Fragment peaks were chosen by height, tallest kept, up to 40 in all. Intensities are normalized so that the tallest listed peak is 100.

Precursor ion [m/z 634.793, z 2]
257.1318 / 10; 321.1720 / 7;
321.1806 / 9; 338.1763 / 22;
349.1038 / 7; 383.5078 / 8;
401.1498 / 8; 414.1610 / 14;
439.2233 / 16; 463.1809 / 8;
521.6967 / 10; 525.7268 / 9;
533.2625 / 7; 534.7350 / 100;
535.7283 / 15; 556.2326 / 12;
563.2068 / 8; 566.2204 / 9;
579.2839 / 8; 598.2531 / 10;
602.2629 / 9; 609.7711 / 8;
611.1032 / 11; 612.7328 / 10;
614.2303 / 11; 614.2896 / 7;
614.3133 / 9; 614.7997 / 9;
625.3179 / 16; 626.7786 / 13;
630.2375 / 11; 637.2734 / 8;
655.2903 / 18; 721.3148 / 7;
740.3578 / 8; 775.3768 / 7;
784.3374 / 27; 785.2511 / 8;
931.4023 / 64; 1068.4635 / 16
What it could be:
1. TVHFETDTYR (0.99)
Modified residues: none; Elemental formula: C56H81N15O19; Theoretical neutral mass: 1267.5833 Da; Share of listed intensity explained: 48%; Neutral mass: 1267.571 Da
Labelled peaks:
439.2233  y3
655.2903  y5
784.3374  y6
1068.4635  y8
534.7350  y8 2+
338.1763  b3
614.2896  b5
931.4023  b8
525.7268  y8-H2O 2+

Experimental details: Conditions of this sample: organism: Macaca fascicularis; material: sperm. Protease for the digest: trypsin. Acquisition was done on timsTOF Pro.